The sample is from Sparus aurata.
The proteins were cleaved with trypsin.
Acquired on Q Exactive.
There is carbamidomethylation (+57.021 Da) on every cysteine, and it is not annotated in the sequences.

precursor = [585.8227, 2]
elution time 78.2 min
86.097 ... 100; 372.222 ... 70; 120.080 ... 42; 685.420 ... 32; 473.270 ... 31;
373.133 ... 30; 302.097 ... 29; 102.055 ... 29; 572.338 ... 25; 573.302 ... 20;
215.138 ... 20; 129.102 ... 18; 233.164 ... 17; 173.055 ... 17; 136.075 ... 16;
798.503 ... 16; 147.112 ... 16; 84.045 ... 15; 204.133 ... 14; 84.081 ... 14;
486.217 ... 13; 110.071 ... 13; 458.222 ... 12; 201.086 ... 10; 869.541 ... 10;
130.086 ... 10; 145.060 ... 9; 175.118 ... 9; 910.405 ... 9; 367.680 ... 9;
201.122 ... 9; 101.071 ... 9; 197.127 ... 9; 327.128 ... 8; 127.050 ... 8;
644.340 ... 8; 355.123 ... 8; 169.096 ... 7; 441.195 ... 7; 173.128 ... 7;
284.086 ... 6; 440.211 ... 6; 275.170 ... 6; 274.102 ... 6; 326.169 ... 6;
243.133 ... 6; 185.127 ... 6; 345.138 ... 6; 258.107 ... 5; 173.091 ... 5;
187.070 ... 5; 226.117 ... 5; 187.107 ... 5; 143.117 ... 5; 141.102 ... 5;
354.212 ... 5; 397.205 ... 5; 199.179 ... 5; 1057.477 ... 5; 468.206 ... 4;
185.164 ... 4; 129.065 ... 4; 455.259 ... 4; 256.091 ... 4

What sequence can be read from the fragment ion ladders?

The precursor is at m/z 585.8227, its charge is 2+, and its neutral mass is 1169.631 Da.

y series read C-terminus first; origin at water plus a proton (19.018):
y1 147.112: +128.094 = K
y2 204.133: +57.021 = G
y3 275.170: +71.037 = A
y4 372.222: +97.052 = P
y5 473.270: +101.048 = T
y6 572.338: +99.068 = V
y7 685.420: +113.082 = L/I
y8 798.503: +113.083 = L/I
y9 869.541: +71.038 = A
From the last y ion to the intact peptide (MH+): 301.10 = a gap that fits D + W (order open)

Reading from the N-terminal end, the b series starts at a proton (1.007):
b2 173.055: +172.048 = a gap that fits D + G (order open)
b3 302.097: +129.042 = E
b4 373.133: +71.036 = A
b5 486.217: +113.084 = L/I

Sequence with mass gaps: <172.048>EALLVTPAGK. Any L could be I.

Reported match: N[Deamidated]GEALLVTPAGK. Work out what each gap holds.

Gap 172.048 -> N[Deamidated]G (172.048)
Peptide mass: 1169.629 Da (calculated).

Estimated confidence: firm, 99%
Fragment ions: [(84.045, "immonium E-H2O"), (84.081, "immonium K-NH3"), (86.097, "immonium L/I"), (101.071, "int(AG-CO)"), (102.055, "immonium E"), (129.065, "int(AG)"), (129.102, "y1-H2O"), (130.086, "y1-NH3"), (141.102, "int(PA-CO)"), (145.060, "a2"), (147.112, "y1"), (169.096, "int(PA)"), (173.055, "b2"), (173.091, "int(EA-CO)"), (173.128, "int(VT-CO)"), (185.127, "int(AL)"), (187.070, "int(GE)"), (187.107, "y2-NH3"), (201.086, "int(EA)"), (201.122, "int(VT)"), (204.133, "y2"), (226.117, "int(PAG)"), (258.107, "int(GEA)"), (274.102, "a3"), (275.170, "y3"), (284.086, "b3-H2O"), (302.097, "b3"), (345.138, "a4"), (354.212, "y4-H2O"), (355.123, "b4-H2O"), (372.222, "y4"), (373.133, "b4"), (455.259, "y5-H2O"), (458.222, "a5"), (468.206, "b5-H2O"), (473.270, "y5"), (486.217, "b5"), (572.338, "y6"), (685.420, "y7"), (798.503, "y8"), (869.541, "y9")]